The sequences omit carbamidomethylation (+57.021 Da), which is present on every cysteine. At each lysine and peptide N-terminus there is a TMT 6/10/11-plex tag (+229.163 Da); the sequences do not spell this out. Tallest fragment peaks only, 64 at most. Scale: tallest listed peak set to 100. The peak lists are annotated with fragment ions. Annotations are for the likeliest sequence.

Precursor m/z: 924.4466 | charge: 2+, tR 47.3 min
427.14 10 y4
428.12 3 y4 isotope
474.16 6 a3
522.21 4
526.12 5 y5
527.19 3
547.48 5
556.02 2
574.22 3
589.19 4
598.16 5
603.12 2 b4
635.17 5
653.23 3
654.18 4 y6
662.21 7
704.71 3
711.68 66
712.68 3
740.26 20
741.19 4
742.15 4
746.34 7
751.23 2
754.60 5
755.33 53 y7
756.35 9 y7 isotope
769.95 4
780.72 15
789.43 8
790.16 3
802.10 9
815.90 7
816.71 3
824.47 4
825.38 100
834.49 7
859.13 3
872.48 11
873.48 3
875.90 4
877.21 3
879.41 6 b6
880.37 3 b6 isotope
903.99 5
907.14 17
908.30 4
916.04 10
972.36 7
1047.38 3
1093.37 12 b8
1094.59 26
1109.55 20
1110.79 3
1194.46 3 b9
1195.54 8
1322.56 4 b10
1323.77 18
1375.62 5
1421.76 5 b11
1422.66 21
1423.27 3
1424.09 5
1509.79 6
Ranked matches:
1) NASTFEDVTQVSSAY | leaning
Neutral mass: 1846.879 Da

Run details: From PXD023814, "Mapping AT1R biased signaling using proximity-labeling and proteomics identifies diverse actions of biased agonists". Material from Homo sapiens was analysed. Sample conditions: material: cells (streptavidin-enriched proximity-labeled proteins); genotype: doxycycline-inducible AT1R-APEX overexpression; extract: biotin-streptavidin enrichment; method: TMT multiplexed labeling, Orbitrap. Enzyme used for proteolysis: trypsin. Peptides were fragmented with CID. Fragment masses are of low resolution, good to about 0.5 m/z.